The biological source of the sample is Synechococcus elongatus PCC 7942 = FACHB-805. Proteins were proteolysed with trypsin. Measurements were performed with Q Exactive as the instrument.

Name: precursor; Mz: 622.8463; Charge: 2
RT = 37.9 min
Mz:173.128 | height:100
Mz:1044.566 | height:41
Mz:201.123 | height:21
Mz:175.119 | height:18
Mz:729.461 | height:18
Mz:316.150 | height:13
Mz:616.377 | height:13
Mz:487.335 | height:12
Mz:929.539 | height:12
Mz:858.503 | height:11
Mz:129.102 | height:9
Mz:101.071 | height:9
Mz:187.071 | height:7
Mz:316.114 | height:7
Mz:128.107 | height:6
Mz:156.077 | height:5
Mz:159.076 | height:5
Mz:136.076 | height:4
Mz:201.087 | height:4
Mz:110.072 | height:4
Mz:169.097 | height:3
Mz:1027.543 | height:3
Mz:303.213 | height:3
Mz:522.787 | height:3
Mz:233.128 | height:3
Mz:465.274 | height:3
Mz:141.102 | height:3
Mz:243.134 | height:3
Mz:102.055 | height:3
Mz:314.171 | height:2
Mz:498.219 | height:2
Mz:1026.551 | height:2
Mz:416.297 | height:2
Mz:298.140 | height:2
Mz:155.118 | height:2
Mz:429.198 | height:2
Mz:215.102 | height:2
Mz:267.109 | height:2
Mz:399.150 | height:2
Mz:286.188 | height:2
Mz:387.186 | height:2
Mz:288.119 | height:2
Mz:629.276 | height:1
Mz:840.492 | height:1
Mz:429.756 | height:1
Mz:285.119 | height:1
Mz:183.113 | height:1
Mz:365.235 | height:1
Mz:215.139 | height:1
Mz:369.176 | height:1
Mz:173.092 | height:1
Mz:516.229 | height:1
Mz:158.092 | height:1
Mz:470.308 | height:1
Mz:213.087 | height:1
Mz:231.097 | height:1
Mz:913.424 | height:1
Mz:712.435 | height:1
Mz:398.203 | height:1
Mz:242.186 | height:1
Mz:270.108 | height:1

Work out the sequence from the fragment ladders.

The 2+ precursor at m/z 622.8463 corresponds to a neutral mass of 1243.678 Da.

y ions: C-terminus first, starting mass water plus a proton (19.018):
y1 175.119: +156.101 = R
y2 303.213: +128.094 = K
y3 416.297: +113.084 = L/I
y4 487.335: +71.038 = A
y5 616.377: +129.042 = E
y6 729.461: +113.084 = L/I
y7 858.503: +129.042 = E
y8 929.539: +71.036 = A
y9 1044.566: +115.027 = D
Delta mass, final y ion to intact peptide (MH+): 200.12 = tentatively L/I + S, or T + V, order unknown

b ions, from the N-terminus, starting at a proton (1.007):
b2 201.123: +200.116 = tentatively L/I + S, or T + V, order unknown
b3 316.150: +115.027 = D
b4 387.186: +71.036 = A
b5 516.229: +129.043 = E

Combined: <200.116>DAELEALKR. These steps give only the mass of each gap. L is written for L/I.

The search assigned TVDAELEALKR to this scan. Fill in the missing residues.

The gap of 200.116 is TV, calculated 200.116.
The whole peptide comes to 1243.677 Da, against 1243.678 measured.

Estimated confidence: very high, 99%
Annotation:
- immonium E, 102.055
- y1-NH3+, 158.092
- int DA-CO, 159.076
- int AE-CO, 173.092
- a2+, 173.128
- y1+, 175.119
- b2-H2O+, 183.113
- int DA, 187.071
- int AE, 201.087
- b2+, 201.123
- int VD, 215.102
- int EL-CO, 215.139
- int LK, 242.186
- int EL, 243.134
- y2-NH3+, 286.188
- b3-H2O+, 298.140
- y2+, 303.213
- int AEL, 314.171
- int DAE, 316.114
- b3+, 316.150
- y6++, 365.235
- b4-H2O+, 369.176
- b4+, 387.186
- y3+, 416.297
- int DAEL, 429.198
- y7++, 429.756
- y8++, 465.274
- y4-NH3+, 470.308
- y4+, 487.335
- b5-H2O+, 498.219
- b5+, 516.229
- y9++, 522.787
- y5+, 616.377
- y6-NH3+, 712.435
- y6+, 729.461
- y7-H2O+, 840.492
- y7+, 858.503
- y8+, 929.539
- y9-H2O+, 1026.551
- y9-NH3+, 1027.543
- y9+, 1044.566